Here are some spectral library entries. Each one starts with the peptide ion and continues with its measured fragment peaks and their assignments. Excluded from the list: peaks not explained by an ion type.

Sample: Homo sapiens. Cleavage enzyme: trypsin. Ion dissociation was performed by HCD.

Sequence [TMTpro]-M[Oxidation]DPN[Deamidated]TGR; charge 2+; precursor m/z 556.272
158.092 103 y1-NH3
159.076 21 int(TG)
175.119 196 y1
213.087 26 int(DP)
215.114 58 y2-NH3
232.140 50 y2
305.213 25 intact tag
316.161 66 y3-NH3
333.188 985 y3
430.203 25 y4-H2O
431.187 36 y4-NH3
448.214 138 y4
503.277 519 b2-CH4SO
524.272 406 precursor-CH4SO²⁺
527.256 90 y5-H2O
528.239 51 y5-NH3
545.266 999 y5
567.276 205 b2
715.356 179 b4-CH4SO
779.355 65 b4
Confidence in the match: 0.99

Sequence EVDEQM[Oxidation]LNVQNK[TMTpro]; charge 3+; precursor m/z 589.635
201.123 683 a2
211.108 292 b2-H2O
217.082 117 int(DE-CO)
228.134 137 int(LN)
229.118 90 b2
233.132 89 int(M[Oxidation]L-CO)
245.076 310 int(DE)
261.126 72 int(M[Oxidation]L)
276.101 87 int(QM[Oxidation])
305.213 240 intact tag
326.134 200 b3-H2O
355.124 95 int(DEQ-H2O)
373.135 184 int(DEQ)
375.170 97 int(M[Oxidation]LN)
451.319 551 y1
455.176 72 b4-H2O
520.169 185 int(DEQM[Oxidation])
548.335 121 y2-NH3
565.362 999 y2
583.235 88 b5-H2O
601.245 83 b5
675.411 77 y3-H2O
676.392 350 y3-NH3
693.420 346 y3
730.269 171 b6-H2O
748.280 120 b6
792.489 78 y4
Confidence in the match: 0.99

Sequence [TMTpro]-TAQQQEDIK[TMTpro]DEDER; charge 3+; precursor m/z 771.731
158.092 97 y1-NH3
175.119 585 y1
287.134 89 y2-NH3
304.161 999 y2
305.214 210 intact tag
406.262 103 b1
477.298 129 b2
548.230 254 y4
604.825 145 y7²⁺
605.357 161 b3
733.415 81 b4
883.479 75 b10²⁺
1005.512 131 b12²⁺
1006.018 214 b12²⁺+i
1105.543 164 b7
Confidence in the match: 0.99

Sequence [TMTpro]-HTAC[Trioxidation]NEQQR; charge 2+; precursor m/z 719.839
158.092 93 y1-NH3
175.119 518 y1
286.151 151 y2-NH3
303.177 569 y2
305.214 106 intact tag
413.225 71 y3-H2O
414.209 148 y3-NH3
414.277 191 a1
431.235 644 y3
442.272 452 b1
515.325 55 a2
525.309 67 b2-H2O
542.267 153 y4-H2O
543.250 65 y4-NH3
543.320 315 b2
560.277 470 y4
586.362 98 a3
596.347 153 b3-H2O
614.357 599 b3
656.309 79 y5-H2O
657.293 229 y5-NH3
674.320 999 y5
710.830 79 precursor-H2O²⁺
711.323 82 precursor-NH3²⁺
808.286 51 y6-NH3
825.313 91 y6
879.393 79 b5
1008.436 93 b6
Confidence in the match: 0.90